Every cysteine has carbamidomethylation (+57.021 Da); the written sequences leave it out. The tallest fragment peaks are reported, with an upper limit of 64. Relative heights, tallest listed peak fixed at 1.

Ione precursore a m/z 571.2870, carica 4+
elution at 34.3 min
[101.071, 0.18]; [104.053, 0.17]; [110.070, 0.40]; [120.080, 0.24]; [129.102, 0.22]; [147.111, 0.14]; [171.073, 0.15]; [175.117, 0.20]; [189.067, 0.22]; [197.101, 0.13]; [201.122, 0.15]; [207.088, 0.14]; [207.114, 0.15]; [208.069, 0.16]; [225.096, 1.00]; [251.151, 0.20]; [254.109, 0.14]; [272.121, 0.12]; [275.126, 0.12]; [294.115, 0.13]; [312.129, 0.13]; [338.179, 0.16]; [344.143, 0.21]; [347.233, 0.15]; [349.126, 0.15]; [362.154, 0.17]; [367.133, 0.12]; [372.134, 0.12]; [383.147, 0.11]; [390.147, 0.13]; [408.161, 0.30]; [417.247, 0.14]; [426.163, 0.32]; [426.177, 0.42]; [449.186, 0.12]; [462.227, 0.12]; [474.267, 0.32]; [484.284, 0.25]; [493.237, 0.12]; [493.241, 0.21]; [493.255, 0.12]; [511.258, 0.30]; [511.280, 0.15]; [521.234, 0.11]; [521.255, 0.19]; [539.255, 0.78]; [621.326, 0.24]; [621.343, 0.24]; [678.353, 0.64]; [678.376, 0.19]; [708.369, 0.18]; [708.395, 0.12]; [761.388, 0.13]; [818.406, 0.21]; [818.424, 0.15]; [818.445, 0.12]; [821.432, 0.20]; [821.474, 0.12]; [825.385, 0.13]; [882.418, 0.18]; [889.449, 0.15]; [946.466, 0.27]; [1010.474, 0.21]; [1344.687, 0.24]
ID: SHSNIPSSQSTTSFLSHHSIK
Chance of being right: 99%
PTMs: none; Formula: C97H152N30O34; Monoisotopic mass: 2281.1087 Da; Mass error: +4.5 ppm; Bonds covered: 11 of 20; Taxon: Mus musculus; Neutral mass: 2281.119 Da; Order not fixed by the main ion series: S1-H2, P6-Q9, S10-F14, S19-I20
Assigned peaks:
y1: 147.111
y3: 347.233
y4: 484.284
y5: 621.343
y6: 708.369
y7: 821.474
y12: 1344.687
b2: 225.096
b3: 312.129
b4: 426.177
b5: 539.255
y1-H2O: 129.102
b2-H2O: 207.088
b3-H2O: 294.115
b4-H2O: 408.161
b5-H2O: 521.255
a2: 197.101
a5: 511.258
internal-PSS: 272.121
internal-LSH: 338.179
internal-SHH-H2O: 344.143
internal-SHH: 362.154
internal-SHHS: 449.186
imm(Q): 101.071
imm(H): 110.070
imm(F): 120.080

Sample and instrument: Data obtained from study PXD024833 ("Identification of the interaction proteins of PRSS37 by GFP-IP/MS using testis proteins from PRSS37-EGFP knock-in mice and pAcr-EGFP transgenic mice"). Species: Mus musculus. Sample conditions: material: testis; genotype: pAcr-EGFP transgenic; extract: anti-GFP immunoprecipitation. Proteolysis was carried out with trypsin. The instrument used was TripleTOF 5600.